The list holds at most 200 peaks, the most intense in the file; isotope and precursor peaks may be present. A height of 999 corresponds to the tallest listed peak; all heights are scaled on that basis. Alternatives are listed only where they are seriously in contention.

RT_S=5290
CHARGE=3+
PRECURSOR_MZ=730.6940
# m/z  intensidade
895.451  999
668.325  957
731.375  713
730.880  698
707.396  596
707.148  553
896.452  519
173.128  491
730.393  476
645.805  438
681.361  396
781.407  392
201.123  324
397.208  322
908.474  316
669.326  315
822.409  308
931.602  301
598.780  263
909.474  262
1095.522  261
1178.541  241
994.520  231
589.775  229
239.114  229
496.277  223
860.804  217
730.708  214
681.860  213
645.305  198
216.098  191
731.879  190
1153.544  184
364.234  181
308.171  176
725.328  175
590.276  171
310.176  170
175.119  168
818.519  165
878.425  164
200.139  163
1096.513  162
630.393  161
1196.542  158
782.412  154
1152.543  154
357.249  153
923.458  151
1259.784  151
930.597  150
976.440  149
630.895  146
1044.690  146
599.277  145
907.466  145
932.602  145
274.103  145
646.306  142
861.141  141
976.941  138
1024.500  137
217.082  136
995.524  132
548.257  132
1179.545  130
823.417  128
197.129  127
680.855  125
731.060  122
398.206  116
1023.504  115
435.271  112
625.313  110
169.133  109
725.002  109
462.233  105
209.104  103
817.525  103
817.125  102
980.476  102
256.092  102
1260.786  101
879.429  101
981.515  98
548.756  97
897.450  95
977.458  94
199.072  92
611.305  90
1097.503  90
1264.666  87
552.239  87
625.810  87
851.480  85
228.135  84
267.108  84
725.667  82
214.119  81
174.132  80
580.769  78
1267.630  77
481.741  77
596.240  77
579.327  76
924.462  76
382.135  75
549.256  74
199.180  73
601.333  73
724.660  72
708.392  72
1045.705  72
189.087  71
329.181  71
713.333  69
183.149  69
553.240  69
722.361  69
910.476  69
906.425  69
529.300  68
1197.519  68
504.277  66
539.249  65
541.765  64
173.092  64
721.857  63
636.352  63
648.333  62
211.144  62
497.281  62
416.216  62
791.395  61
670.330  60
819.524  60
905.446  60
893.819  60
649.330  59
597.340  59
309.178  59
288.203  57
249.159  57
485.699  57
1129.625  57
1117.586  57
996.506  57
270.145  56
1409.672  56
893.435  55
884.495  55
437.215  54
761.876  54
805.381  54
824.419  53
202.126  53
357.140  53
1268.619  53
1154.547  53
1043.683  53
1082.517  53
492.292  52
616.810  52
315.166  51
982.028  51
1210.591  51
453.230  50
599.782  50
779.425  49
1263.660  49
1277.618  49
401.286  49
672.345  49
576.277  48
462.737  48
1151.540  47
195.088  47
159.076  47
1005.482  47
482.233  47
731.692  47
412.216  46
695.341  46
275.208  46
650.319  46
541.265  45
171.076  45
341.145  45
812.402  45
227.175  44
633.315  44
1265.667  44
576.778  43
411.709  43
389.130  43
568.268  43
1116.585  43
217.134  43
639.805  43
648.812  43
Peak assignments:
y2+ 310.176
y3+ 397.208
y4+ 496.277
y5+ 611.305
y6+ 668.325
y7+ 781.407
y8+ 895.451
y9+ 994.520
y11+ 1210.591
b2+ 227.175
b3+ 364.234
b4+ 435.271
b5+ 492.292
b6+ 579.327
b7+ 636.352
b9+ 822.409
b9++ 411.709
b10+ 923.458
b10++ 462.233
b11+ 980.476
b12++ 548.257
b13+ 1196.542
b13++ 598.780
b15+ 1409.672
b16++ 761.876
y6-H2O+ 650.319
y8-NH3+ 878.425
y12-H2O++ 625.313
b10-H2O+ 905.446
b10-H2O++ 453.230
b11-H2O++ 481.741
b12-H2O++ 539.249
b13-H2O+ 1178.541
b13-H2O++ 589.775
b14-H2O+ 1277.618
a2+ 199.180
int(TG) 159.076
int(TV-CO) 173.128
int(DT-CO) 189.087
int(DT-H2O) 199.072
int(NI-CO) 200.139
int(TV) 201.123
int(HA) 209.104
int(VN) 214.119
int(AGS) 216.098
int(DT) 217.082
int(NI) 228.135
int(DTG-H2O) 256.092
int(DTG) 274.103
int(TVN) 315.166
int(DTGD) 389.130
int(TV-CO) 13C 174.132
int(TV) 13C 202.126
b10++ 13C 462.737
y4+ 13C 497.281
b12++ 13C 548.756
b12++ 13C2 549.256
b13-H2O++ 13C 590.276
b13++ 13C 599.277
b13++ 13C2 599.782
y12-H2O++ 13C 625.810
y6+ 13C 669.326
y6+ 13C2 670.330
y7+ 13C 782.412
b9+ 13C 823.417
b9+ 13C2 824.419
y8-NH3+ 13C 879.429
y8+ 13C 896.452
y8+ 13C2 897.450
b10+ 13C 924.462
y9+ 13C 995.524
b13-H2O+ 13C 1179.545
Suggested sequence: LLHAGSGADTGDTVNIGDVSYK (confidence 99%)
Mods: none
Chemical formula: C93H148N26O35
Mass error: +0.1 ppm
Share of listed intensity explained: 42%
Backbone bonds with an ion: 18 of 21
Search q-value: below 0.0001
Protein: von Willebrand factor A domain-containing protein 8 (VWA8, A3KMH1)
Taxon: Homo sapiens
Residues the ladder does not order: A8-D9, Y21-K22
Another precursor seems to contribute: VAHEDPMYDIIR (2+, m/z 729.86): y1+ 175.119, y2+ 288.203, b3+ 308.171, y3+ 401.286, b4+ 437.215, b5+ 552.239, y7+ 907.466, y9+ 1151.540

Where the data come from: The study covers Homo sapiens and Mus musculus. Enzyme used for proteolysis: trypsin. Instrument: Q Exactive.